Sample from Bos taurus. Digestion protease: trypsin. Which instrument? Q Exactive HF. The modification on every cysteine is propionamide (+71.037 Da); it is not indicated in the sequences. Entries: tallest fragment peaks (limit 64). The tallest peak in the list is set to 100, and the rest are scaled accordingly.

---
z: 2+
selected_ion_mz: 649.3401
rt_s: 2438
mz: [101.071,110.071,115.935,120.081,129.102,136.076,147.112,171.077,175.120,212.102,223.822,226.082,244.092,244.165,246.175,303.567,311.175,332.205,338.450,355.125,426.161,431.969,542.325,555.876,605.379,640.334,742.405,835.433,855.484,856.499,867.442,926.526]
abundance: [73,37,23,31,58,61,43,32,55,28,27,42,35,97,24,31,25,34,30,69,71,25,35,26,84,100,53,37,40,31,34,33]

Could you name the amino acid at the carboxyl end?
Residue: lysine (K).

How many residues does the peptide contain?
It has 13 residues.

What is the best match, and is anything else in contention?
QDQALEAAGGLPK (0.99)

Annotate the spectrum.
101.07	a1
129.10	y1-H2O
147.11	y1
226.08	b2-H2O
244.09	b2
244.17	y2
355.13	b3-NH3
426.16	b4-NH3
542.33	y6
640.33	precursor-H2O^2
742.41	y8
855.48	y9
926.53	y10

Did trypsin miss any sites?
Count: 0.

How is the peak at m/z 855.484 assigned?
It is y9 at m/z 855.484: the last 9 residues (LEAAGGLPK), charge 1+.

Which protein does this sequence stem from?
Solute carrier family 38 member 10 (SLC38A10, A0A3Q1LQW5), residues 551 to 563.